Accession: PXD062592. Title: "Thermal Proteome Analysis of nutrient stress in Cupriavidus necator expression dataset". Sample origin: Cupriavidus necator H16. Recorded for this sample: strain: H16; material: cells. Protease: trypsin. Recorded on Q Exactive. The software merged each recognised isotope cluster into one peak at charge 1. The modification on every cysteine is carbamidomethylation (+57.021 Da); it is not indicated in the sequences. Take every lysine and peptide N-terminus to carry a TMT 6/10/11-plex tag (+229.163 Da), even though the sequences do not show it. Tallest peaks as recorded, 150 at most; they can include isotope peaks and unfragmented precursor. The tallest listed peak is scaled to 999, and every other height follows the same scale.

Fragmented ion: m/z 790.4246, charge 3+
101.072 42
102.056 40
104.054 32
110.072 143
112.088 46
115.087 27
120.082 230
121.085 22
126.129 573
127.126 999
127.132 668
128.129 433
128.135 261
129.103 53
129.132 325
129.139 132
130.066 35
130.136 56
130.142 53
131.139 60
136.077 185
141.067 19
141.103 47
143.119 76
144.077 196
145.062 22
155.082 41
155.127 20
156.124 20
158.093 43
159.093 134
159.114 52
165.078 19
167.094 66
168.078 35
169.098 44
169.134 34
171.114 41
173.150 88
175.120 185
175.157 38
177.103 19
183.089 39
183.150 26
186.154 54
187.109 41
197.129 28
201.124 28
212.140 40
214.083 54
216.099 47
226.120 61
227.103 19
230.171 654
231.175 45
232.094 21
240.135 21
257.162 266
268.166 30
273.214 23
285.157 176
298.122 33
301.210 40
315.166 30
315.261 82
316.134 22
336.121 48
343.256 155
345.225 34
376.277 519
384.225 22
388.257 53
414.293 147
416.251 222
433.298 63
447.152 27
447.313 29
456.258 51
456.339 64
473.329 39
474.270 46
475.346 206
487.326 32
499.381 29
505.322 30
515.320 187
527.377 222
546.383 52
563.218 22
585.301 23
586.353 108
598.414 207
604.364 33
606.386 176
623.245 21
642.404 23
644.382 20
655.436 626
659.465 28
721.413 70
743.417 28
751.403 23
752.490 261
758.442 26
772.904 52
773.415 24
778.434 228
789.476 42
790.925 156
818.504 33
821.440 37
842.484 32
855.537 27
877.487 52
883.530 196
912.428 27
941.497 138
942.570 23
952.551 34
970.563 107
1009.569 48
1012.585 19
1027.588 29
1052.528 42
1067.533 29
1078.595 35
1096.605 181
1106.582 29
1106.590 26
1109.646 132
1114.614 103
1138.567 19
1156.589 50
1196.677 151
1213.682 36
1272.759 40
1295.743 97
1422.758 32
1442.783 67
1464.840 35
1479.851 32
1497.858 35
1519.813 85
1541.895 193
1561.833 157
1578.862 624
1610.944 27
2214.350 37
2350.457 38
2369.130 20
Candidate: IAIAGPMSGSVAQYGDM(+15.99)VK, 99%
PTMs: oxidation on M17
Calculated monoisotopic mass: 2368.2536 Da
Protein match: ABC-type transporter, periplasmic component: HAAT family (livK1, Q0K8G3)
Residues the ladder does not order: A12-M17
Annotated peaks:
y1 376.28
y2 475.35
y8 1156.59
b1 343.26
b2 414.29
b3 527.38
b4 598.41
b5 655.44
b6 752.49
b7 883.53
b8 970.56
b9 1027.59
b10 1114.61
b11 1213.68
b8-H2O 952.55
b9-H2O 1009.57
b10-H2O 1096.61
a1 315.26
a3 499.38
a7 855.54
a8 942.57
internal SGS-H2O 214.08
internal AGP 226.12
internal SGS 232.09
internal PMS-H2O 298.12
internal GSVA 315.17
internal PMS 316.13
internal YGD 336.12
immonium Q 101.07
immonium M 104.05
immonium Y 136.08
cleaved tag 230.17
reporter ion 126.13
reporter ion 127.13
reporter ion 127.13
reporter ion 128.13
reporter ion 128.14
reporter ion 129.13
reporter ion 129.14
reporter ion 130.14
reporter ion 130.14
reporter ion 131.14
cleaved tag M+1 231.18